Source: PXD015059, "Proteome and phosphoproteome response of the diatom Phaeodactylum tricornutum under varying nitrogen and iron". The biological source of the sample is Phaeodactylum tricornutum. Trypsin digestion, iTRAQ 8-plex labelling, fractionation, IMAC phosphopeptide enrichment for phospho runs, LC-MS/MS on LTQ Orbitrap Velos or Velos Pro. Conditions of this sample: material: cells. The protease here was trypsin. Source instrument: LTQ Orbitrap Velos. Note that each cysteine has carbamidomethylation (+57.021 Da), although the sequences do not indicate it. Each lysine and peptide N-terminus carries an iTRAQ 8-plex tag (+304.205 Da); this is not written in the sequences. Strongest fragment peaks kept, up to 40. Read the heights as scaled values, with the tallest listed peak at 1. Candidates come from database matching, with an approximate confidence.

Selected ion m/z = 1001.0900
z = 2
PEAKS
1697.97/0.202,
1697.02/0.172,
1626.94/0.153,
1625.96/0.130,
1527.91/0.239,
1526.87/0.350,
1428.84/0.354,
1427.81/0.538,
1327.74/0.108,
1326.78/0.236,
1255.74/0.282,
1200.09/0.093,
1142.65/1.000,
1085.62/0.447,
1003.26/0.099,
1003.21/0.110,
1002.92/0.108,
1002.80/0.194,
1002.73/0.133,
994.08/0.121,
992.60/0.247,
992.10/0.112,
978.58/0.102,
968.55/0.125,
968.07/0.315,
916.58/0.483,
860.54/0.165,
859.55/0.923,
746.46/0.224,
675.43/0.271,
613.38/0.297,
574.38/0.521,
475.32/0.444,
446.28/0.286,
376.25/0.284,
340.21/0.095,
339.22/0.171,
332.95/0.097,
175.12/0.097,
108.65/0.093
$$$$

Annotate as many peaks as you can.
m/z 175.12: y1 +R
m/z 1085.62: y10
m/z 1142.65: y11 +G
m/z 1255.74: y12 +I
m/z 1326.78: y13 +A
m/z 1427.81: y14 +T
m/z 1526.87: y15 +V
m/z 1625.96: y16 +V
m/z 376.25: b1 +A
m/z 475.32: b2 +V
m/z 574.38: b3 +V
m/z 675.43: b4 +T
m/z 746.46: b5 +A
m/z 859.55: b6 +I
m/z 916.58: b7 +G
m/z 992.10: prec-H2O²⁺
m/z 992.60: prec-NH3²⁺

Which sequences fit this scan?
AVVTAIGPNTLTASLIR
Match confidence: 90%

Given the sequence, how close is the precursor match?
The calculated m/z equals 1001.1041; accordingly, the error equals -14.1 ppm.